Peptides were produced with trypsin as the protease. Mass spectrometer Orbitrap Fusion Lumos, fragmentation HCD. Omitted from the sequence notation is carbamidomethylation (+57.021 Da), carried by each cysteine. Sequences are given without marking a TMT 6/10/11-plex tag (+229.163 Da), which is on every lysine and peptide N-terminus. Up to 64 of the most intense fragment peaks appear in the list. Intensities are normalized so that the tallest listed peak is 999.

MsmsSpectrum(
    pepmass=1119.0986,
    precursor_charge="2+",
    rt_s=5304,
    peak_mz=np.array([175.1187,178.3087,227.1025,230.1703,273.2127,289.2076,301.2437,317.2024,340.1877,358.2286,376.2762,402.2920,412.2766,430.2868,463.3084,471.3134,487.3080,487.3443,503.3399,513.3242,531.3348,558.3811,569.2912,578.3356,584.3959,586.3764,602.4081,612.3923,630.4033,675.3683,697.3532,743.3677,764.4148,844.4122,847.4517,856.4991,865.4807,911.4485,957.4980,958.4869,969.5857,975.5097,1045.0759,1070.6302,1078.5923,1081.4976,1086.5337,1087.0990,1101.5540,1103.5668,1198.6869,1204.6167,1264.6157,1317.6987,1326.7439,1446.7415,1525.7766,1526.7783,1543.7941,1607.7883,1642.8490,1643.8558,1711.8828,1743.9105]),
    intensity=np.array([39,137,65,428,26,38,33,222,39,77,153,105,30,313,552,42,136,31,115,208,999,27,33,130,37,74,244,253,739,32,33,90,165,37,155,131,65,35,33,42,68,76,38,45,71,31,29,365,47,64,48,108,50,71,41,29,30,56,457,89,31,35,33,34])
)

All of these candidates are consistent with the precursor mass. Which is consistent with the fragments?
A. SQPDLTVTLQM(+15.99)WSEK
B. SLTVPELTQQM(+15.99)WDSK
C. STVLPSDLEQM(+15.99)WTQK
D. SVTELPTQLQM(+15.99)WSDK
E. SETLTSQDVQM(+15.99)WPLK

Best fit: B
Matching b and y ions: 2 for A, 15 for B, 5 for C, 8 for D and 2 for E.

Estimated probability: 99%
Ion assignments:
- internal-PE, 227.10
- cleaved tag, 230.17
- a1, 289.21
- b1, 317.20
- internal-PEL, 340.19
- y1, 376.28
- a2, 402.29
- b2-18, 412.28
- b2, 430.29
- y2, 463.31
- a3, 503.34
- b3-18, 513.32
- b3, 531.33
- internal-PELTQ, 569.29
- y3, 578.34
- a4, 602.41
- b4-18, 612.39
- b4, 630.40
- internal-PELTQQ, 697.35
- y4, 764.41
- y5-64, 847.45
- b6, 856.50
- y5, 911.45
- b7, 969.59
- y6-64, 975.51
- b8, 1070.63
- precursor-64^2, 1087.10
- y7-64, 1103.57
- b9, 1198.69
- y8-64, 1204.62
- y9-64, 1317.70
- b10, 1326.74
- y10-64, 1446.74
- y11-64, 1543.79
- y11, 1607.79
- b12-17, 1642.85
- b12-17 iso1, 1643.86
- y13-64, 1743.91